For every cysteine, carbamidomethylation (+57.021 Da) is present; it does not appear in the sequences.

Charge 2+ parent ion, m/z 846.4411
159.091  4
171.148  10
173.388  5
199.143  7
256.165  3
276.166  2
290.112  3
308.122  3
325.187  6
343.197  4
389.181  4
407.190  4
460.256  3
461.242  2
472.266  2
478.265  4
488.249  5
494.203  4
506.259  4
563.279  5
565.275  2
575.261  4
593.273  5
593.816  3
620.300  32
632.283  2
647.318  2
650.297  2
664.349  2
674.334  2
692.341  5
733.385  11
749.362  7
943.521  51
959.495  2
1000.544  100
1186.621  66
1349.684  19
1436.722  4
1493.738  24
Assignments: y10 = 1000.544 | b12 = 1186.621 | y9 = 943.521 | y6 = 620.300 | y14 = 1493.738 | y12 = 1349.684 | y7 = 733.385 | a2 = 171.148 | b2 = 199.143 | b7 = 749.362 | b4-18 = 325.187 | b6 = 692.341 | y5 = 563.279 | b5-18 = 488.249 | a5 = 478.265 | int. GSYW = 494.203 | y13 = 1436.722 | b4 = 343.197 | Imm-W = 159.091 | int. VGSY = 407.190 | b5 = 506.259 | int. GSY = 308.122 | y11(2+) = 593.816 | b3 = 256.165 | int. GSY-18 = 290.112 | y9(2+) = 472.266 | a6 = 664.349 | b6-18 = 674.334 | y2 = 276.166 | b9 = 959.495
Best hit: VVGSYWGPLLGGTETR
How sure: confident
Could also be: nothing close
Chemical formula: C77H118N20O23
Mass error: -0.1 ppm
Cleavages seen: 11 of 15
Species: Ferrimicrobium acidiphilum
Observed mass: 1690.868 Da

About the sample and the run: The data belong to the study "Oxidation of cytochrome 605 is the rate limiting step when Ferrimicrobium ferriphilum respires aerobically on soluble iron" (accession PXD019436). Sample from Ferrimicrobium acidiphilum DSM 19497. The sample: run type: fraction series; strain: DSM 19497; material: cells; fraction: basic reverse phase fraction 04. Digest: trypsin. Spectra were acquired by HCD fragmentation; the instrument was Orbitrap Fusion.